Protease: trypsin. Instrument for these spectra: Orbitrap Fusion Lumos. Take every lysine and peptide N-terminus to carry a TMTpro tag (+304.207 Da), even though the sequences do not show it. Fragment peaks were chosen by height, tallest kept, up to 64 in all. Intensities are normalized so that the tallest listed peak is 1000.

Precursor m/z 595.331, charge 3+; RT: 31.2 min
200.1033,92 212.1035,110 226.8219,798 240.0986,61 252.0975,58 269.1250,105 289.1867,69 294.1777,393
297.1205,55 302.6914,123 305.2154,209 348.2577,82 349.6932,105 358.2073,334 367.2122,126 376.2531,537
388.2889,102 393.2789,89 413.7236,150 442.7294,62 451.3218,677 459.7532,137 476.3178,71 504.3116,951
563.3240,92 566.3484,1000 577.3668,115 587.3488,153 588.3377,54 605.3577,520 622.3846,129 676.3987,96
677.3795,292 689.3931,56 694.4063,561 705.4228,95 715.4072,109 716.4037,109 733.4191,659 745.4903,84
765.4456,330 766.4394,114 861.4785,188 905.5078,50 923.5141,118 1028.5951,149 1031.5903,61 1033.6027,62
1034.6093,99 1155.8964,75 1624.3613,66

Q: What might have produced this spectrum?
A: AQTQQGTAQDK (very strong)

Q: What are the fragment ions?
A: 200.1033 -> internal AQ; 305.2154 -> intact tag; 348.2577 -> a(1); 376.2531 -> b(1); 451.3218 -> y(1); 476.3178 -> a(2); 504.3116 -> b(2); 566.3484 -> y(2); 577.3668 -> a(3); 587.3488 -> b(3)-H2O; 588.3377 -> b(3)-NH3; 605.3577 -> b(3); 676.3987 -> y(3)-H2O; 677.3795 -> y(3)-NH3; 694.4063 -> y(3); 705.4228 -> a(4); 715.4072 -> b(4)-H2O; 733.4191 -> b(4); 765.4456 -> y(4); 861.4785 -> b(5); 905.5078 -> y(6)-H2O; 923.5141 -> y(6)